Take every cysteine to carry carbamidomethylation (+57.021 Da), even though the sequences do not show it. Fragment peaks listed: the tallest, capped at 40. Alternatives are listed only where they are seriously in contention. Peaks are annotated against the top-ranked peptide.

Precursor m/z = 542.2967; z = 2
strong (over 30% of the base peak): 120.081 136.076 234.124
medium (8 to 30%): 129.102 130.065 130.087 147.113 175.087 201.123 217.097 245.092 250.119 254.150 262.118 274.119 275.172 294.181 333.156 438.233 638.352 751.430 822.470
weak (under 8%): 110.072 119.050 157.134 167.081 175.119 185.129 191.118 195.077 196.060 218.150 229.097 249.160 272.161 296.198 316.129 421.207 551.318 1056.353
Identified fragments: immonium F (120.08); y1-H2O (129.10); y1-NH3 (130.09); immonium Y (136.08); y1 (147.11); internal AL-CO (157.13); internal AL (185.13); y2-NH3 (201.12); y2 (218.15); a2 (234.12); b2-NH3 (245.09); internal ALS-H2O (254.15); b2 (262.12); internal ALS (272.16); y3 (275.17); b3-NH3 (316.13); b3 (333.16); y4-NH3 (421.21); y4 (438.23); y5 (551.32); y6 (638.35); y7 (751.43); y8 (822.47)
First choice: NFALSLYGAK (high)
Matched intensity: 78%; Cleavages seen: 8 of 9; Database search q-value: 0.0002; Protein match: TldD/PmbA (TPE_2188, S5ZPV5); Location: 312-321; Precursor neutral mass: 1082.579 Da; Order taken from the database: N1-F2

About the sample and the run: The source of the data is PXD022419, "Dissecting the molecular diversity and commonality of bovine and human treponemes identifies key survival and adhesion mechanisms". The sample: organism: Treponema pedis; material: cell pellet. The proteins had been digested by trypsin. Tandem mass spectra were obtained on Q Exactive.